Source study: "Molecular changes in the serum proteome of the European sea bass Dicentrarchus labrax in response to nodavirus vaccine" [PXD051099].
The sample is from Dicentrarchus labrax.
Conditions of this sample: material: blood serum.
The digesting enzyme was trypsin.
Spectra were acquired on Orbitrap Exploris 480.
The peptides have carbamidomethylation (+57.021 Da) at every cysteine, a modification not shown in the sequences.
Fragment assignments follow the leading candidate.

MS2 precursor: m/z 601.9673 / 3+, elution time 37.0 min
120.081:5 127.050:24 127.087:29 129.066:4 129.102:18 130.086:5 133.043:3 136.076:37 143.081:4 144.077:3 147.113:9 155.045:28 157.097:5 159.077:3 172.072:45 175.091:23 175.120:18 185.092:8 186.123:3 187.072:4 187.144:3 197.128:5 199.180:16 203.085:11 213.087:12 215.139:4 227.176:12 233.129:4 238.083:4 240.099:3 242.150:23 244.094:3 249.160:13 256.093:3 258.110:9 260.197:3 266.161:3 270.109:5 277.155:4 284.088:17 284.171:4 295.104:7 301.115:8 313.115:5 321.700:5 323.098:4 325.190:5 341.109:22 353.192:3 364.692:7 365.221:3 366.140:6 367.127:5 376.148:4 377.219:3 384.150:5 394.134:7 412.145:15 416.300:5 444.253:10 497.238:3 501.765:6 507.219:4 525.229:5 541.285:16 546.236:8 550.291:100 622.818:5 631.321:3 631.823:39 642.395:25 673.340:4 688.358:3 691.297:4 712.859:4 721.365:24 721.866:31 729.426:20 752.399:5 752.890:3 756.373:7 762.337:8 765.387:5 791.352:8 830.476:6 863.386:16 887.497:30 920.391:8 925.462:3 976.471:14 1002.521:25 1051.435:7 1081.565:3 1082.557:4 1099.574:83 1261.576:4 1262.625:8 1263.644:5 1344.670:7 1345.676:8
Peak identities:
129.066 → int. GA
136.076 → Y immonium
144.077 → a2
155.045 → b2-NH3
157.097 → int. SP-CO
159.077 → int. GT
172.072 → b2
175.120 → y1
185.092 → int. SP
187.072 → int. EG
213.087 → int. PD
240.099 → int. EGA-H2O
242.150 → int. GAL
244.094 → int. NE
249.160 → int. LY-CO
258.110 → int. EGA
270.109 → int. PDG
277.155 → int. LY
284.088 → b3-NH3
301.115 → b3
321.700 → y5++
341.109 → b4-NH3
365.221 → y6++
376.148 → int. YPD
412.145 → b5-NH3
416.300 → y3
444.253 → y8++
501.765 → y9++
525.229 → b6-NH3
541.285 → y10-H2O++
550.291 → y10++
622.818 → y11-H2O++
631.823 → y11++
642.395 → y5
688.358 → y12++
729.426 → y6
752.399 → y14++
830.476 → y7
887.497 → y8
1002.521 → y9
1081.565 → y10-H2O
1082.557 → y10-NH3
1099.574 → y10
1262.625 → y11
First choice: GNEGALYPDGTSPELKR 99%
Modified residues: none
Molecular formula: C77H122N22O28
Theoretical neutral mass: 1802.8799 Da
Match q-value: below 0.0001
From protein: Hephaestin (cp, A0A8C4EIT7)
Position in protein: 133-149
Neutral mass: 1802.880 Da
Further peaks fit a co-eluting peptide: LIITANTADDR, 2+, precursor 601.82. Ions: b2 227.176, y6 691.297, y7 762.337, y8 863.386, y9 976.471